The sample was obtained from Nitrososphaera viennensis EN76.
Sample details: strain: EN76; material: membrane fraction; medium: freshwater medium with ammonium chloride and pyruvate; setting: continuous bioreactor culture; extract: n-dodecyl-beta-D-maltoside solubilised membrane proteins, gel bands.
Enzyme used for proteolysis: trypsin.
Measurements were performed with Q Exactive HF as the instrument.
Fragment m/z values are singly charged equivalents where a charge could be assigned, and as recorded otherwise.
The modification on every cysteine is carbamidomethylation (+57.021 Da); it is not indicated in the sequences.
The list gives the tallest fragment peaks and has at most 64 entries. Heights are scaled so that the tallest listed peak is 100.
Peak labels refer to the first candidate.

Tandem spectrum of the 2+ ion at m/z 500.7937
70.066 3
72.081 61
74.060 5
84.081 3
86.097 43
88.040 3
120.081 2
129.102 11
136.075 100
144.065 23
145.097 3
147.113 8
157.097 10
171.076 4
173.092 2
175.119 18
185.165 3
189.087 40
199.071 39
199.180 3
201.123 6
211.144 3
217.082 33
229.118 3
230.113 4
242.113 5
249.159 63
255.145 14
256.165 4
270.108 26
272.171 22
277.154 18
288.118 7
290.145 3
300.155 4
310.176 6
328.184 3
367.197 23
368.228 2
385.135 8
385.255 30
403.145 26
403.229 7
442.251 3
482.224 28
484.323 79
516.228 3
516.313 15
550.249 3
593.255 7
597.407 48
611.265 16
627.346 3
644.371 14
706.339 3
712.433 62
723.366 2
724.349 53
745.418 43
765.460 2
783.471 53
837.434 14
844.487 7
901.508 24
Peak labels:
175.119	y1
290.145	y2
403.229	y3
516.313	y4
644.371	y5
745.418	y6
844.487	y7
901.508	y8
157.097	b2
256.165	b3
627.346	y5-17
442.251	y8-18^2+
129.102	a2
72.081	imm V
74.060	imm T
86.097	imm L/I
88.040	imm D
Call: VGVTQLLDR
Match confidence: very strong
Other candidates: none
PTMs: none; Elemental formula: C43H77N13O14; Calculated mass: 999.5713 Da; Matched intensity: 23%; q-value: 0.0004; Taxon: Nitrososphaera viennensis; Observed mass: 999.573 Da